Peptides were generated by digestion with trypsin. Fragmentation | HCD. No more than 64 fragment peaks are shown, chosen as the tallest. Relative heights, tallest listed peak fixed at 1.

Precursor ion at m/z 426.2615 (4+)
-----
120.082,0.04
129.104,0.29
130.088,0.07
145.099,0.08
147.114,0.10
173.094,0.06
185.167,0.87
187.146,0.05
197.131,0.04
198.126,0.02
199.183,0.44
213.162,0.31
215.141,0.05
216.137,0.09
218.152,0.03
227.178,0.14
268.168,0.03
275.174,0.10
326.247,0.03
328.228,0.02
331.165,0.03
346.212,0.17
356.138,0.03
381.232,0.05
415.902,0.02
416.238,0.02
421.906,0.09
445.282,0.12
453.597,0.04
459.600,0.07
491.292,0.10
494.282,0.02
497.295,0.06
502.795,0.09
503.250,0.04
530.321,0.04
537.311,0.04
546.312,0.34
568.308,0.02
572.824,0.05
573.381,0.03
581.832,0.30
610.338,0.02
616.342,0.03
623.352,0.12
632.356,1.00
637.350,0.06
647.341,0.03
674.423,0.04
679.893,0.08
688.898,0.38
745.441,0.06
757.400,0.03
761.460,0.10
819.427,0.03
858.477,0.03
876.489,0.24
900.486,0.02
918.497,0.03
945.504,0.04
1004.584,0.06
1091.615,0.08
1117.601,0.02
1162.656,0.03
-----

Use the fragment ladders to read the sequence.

The precursor appears at m/z 426.2615 with charge 4+; its neutral mass is 1701.017 Da.

y series from the C-terminal end, starting value H2O + H+ (19.018):
y1 147.114: +128.096 = K
y2 218.152: +71.038 = A
y3 275.174: +57.022 = G
y4 346.212: +71.038 = A
y5 445.282: +99.070 = V
y6 573.381: +128.099 = K
y7 674.423: +101.042 = T
y8 761.460: +87.037 = S
y9 876.489: +115.029 = D
y10 1004.584: +128.095 = K
y11 1091.615: +87.031 = S
y12 1162.656: +71.041 = A
Delta mass, final y ion to intact peptide (MH+): 539.37 = a gap, left open

b series read N-terminus first; origin at a proton (1.007):
b2 213.162: +212.155 = a gap, perhaps L/I + V
b3 326.247: +113.085 = L/I

Between the cleavages of b 326.247 and y 1162.656, by the precursor mass: 214.13 = a gap, perhaps L/I + T

Sequence with mass gaps: (212.155 Da)L(214.13 Da)ASKDSTKVAGAK. L = Leu or Ile.

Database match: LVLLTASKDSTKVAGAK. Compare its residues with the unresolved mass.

LV accounts for the 212.155 gap (calc. 212.152).
LT accounts for the 214.13 gap (calc. 214.132).
The peptide's calculated mass is 1701.004 Da.

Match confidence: high, 99%
Explained peaks:
129.104 y1-H2O
130.088 y1-NH3
145.099 int(TA-CO)
147.114 y1
173.094 int(TA)
185.167 a2
187.146 int(LT-CO)
197.131 int(LT-H2O)
198.126 int(SK-H2O)
199.183 int(LL-CO)
213.162 b2
215.141 int(LT)
216.137 int(SK)
218.152 y2
227.178 int(LL)
275.174 y3
326.247 b3
328.228 int(LLT)
331.165 int(SKD)
346.212 y4
381.232 y8^2+
421.906 y13^3+
445.282 y5
459.600 y14^3+
494.282 y10-NH3^2+
497.295 y15^3+
502.795 y10^2+
530.321 y16^3+
537.311 y11-H2O^2+
546.312 y11^2+
572.824 y12-H2O^2+
573.381 y6
581.832 y12^2+
623.352 y13-H2O^2+
632.356 y13^2+
674.423 y7
679.893 y14-H2O^2+
688.898 y14^2+
745.441 y15^2+
761.460 y8
858.477 y9-H2O
876.489 y9
1004.584 y10
1091.615 y11
1162.656 y12